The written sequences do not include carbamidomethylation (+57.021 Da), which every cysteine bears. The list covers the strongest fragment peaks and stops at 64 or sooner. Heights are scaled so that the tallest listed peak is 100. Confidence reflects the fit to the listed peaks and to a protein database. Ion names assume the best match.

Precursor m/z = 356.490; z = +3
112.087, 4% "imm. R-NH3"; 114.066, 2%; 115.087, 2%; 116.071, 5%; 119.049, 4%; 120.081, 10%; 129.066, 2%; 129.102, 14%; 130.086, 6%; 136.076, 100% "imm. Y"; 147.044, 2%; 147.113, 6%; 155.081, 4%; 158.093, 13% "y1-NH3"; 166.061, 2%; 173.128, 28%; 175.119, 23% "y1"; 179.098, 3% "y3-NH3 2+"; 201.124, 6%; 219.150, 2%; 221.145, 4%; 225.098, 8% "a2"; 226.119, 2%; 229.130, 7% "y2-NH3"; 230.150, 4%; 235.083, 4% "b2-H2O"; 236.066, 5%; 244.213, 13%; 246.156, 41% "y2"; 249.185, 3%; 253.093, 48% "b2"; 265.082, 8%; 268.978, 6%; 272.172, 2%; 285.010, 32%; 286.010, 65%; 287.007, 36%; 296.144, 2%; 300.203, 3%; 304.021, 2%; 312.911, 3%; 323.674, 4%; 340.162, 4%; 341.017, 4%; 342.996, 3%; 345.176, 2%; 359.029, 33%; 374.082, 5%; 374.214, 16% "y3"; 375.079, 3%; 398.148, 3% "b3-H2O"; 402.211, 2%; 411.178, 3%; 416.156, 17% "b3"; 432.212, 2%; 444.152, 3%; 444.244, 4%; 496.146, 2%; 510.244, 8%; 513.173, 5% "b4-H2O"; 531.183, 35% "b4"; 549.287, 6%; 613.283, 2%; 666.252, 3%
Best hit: DHYDYQAR 0.99
Mods: none | Residues whose order the peaks leave open: D1-H2

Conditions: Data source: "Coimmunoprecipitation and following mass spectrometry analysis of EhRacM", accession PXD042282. Sample species: Entamoeba histolytica HM-1:IMSS. Recorded for this sample: strain: HM-1:IMSS; material: trophozoites; genotype: empty vector (pEhEx-HA mock); treatment: DSP crosslinking; medium: BIS medium; extract: anti-HA co-immunoprecipitation eluate. Digestion enzyme: trypsin. Data were collected on Orbitrap Fusion Lumos.